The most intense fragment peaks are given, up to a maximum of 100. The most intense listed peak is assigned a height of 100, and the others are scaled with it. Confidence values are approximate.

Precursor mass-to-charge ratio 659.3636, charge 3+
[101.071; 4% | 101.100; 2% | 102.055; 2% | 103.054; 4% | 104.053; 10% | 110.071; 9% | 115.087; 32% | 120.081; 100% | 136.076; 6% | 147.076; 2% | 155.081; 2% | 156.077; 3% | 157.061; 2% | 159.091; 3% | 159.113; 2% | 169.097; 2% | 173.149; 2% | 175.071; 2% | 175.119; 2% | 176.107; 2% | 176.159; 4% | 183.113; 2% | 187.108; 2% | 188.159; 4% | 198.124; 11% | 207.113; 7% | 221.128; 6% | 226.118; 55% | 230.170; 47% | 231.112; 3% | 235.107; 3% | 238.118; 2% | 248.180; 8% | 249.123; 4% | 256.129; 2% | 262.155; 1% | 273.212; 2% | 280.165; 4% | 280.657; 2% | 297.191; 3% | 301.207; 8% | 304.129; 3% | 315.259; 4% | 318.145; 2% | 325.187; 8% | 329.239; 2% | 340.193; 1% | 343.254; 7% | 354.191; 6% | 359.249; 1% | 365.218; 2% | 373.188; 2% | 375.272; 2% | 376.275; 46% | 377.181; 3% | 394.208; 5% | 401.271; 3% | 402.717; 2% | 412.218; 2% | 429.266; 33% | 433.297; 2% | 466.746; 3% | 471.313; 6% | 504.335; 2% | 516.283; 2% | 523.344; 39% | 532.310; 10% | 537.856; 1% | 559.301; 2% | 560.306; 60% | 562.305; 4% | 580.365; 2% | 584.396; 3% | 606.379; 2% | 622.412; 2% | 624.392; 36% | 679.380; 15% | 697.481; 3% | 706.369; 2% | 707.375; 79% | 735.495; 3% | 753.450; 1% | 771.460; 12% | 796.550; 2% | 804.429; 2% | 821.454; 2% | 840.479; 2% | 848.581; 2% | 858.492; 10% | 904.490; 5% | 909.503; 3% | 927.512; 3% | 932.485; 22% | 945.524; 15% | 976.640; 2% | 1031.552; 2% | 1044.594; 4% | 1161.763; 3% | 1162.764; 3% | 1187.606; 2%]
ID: (tmt)-AQMFPQVSSFTFK(tmt)
Reliability: 99%
Elemental formula: C87[13C]8H144N18[15N]2O23S
Theoretical neutral mass: 1975.0643 Da
Precursor error: +2.4 ppm
Matched intensity: 78%
Cleavages seen: 12 of 12
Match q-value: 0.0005
From protein: MAC-inhibitory protein (LOC100705993, I3JKE2)
Position in protein: 72-84
Organism: Oreochromis niloticus
Ions assigned: immonium Q at 101.071; immonium M at 104.053; immonium F at 120.081; int(SS-CO) at 147.076; int(SS-H2O) at 157.061; int(VS-CO) at 159.113; int(VS-H2O) at 169.097; int(SS) at 175.071; int(VS) at 187.108; int(PQ-CO) at 198.124; int(SF-CO) at 207.113; int(FT-CO) at 221.128; int(PQ) at 226.118; intact tag at 230.170; int(FT-H2O) at 231.112; int(SF) at 235.107; int(FT) at 249.123; a(1)+ at 273.212; b(1)+ at 301.207; int(PQV) at 325.187; y(1)-NH3+ at 359.249; int(FPQ) at 373.188; y(1)+ at 376.275; a(2)+ at 401.271; int(PQVS) at 412.218; b(2)+ at 429.266; y(2)+ at 523.344; a(3)+ at 532.310; b(3)+ at 560.306; y(3)-H2O+ at 606.379; y(3)+ at 624.392; a(4)+ at 679.380; b(4)+ at 707.375; y(4)-H2O+ at 753.450; y(4)+ at 771.460; b(5)+ at 804.429; y(5)-H2O+ at 840.479; y(5)+ at 858.492; a(6)+ at 904.490; y(6)-H2O+ at 927.512; b(6)+ at 932.485; y(6)+ at 945.524; b(7)+ at 1031.552; y(7)+ at 1044.594; b(9)-H2O+ at 1187.606

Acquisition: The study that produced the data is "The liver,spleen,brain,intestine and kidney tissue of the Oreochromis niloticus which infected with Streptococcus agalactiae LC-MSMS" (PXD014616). Biological source: Oreochromis niloticus niloticus. Recorded for this sample: fraction: 10. enzyme=trypsin. Run on Q Exactive, fragmented with HCD.